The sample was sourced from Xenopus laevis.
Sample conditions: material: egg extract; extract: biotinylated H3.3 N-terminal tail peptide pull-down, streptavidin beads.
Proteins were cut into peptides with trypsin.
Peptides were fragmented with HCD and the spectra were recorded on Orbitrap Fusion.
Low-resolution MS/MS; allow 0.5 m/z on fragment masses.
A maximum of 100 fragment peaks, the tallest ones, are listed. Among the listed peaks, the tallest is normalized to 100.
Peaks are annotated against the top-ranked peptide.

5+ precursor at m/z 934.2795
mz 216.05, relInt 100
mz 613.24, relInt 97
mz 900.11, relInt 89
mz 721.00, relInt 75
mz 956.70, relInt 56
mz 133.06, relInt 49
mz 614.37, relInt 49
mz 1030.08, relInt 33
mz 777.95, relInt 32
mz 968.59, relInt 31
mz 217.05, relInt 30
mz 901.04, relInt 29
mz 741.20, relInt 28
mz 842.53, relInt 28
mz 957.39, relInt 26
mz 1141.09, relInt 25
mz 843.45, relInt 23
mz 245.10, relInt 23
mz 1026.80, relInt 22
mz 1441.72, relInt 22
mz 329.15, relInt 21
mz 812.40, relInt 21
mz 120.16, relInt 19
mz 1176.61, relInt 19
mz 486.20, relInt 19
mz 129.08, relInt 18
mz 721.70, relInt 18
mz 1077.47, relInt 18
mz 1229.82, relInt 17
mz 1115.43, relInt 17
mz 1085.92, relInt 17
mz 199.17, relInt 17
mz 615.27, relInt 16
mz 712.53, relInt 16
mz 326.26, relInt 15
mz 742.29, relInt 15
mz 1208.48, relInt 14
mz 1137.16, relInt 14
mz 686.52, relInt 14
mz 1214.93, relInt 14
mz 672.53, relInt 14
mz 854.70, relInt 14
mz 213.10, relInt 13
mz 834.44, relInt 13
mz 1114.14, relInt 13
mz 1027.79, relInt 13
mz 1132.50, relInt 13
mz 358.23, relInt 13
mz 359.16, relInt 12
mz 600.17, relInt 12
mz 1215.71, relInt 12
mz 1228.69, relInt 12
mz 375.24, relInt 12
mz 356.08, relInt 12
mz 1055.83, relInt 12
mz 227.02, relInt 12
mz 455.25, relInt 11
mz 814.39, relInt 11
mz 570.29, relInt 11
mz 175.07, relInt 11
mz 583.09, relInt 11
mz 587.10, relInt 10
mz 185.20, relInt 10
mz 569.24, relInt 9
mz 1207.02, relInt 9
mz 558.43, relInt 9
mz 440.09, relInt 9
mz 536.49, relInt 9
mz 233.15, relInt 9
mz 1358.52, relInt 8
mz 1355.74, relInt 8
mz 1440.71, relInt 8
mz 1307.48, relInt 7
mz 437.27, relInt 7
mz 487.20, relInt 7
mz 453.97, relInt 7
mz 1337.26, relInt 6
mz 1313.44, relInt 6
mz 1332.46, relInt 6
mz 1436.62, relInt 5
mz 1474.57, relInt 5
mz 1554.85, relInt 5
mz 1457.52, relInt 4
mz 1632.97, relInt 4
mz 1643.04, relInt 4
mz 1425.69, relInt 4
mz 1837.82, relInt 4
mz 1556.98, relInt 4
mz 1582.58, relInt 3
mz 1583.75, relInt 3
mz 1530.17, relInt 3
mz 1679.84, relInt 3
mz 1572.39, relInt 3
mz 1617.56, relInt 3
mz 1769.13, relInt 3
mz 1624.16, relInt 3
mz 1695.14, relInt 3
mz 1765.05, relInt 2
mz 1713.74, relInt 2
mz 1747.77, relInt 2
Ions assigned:
175.07: y1 +R
613.24: y5
741.20: y6 +K
854.70: y7 +L
968.59: y8 +N
1115.43: y9 +F
558.43: y9++
1228.69: y10 +L
672.53: y11++ +D
1440.71: y12 +P
721.00: y12++
1554.85: y13 +N
777.95: y13++
842.53: y14++ +E
900.11: y15++ +D
956.70: y16++ +I
1030.08: y17++ +F
1176.61: y30+++
216.05: b2 +TN
329.15: b3 +I
686.52: b6 +PFL
814.39: b7 +Q
120.16: imm. F
614.37: y5 isotope
742.29: y6 isotope
Likeliest peptide: TNIPFLQNVLNNNQFLHGTVDTQFIDENPDLFNLKPVQNR, 99%
Mods: none
Theoretical neutral mass: 4666.3568 Da
Precursor error: +0.9 ppm
Intensity explained: 48%
Backbone bonds with an ion: 19 of 39
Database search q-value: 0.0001
Protein's organism: Xenopus laevis
Order not fixed by the main ion series: T1-N2, P4-L6, N8-L10, N11-Q23, P36-N39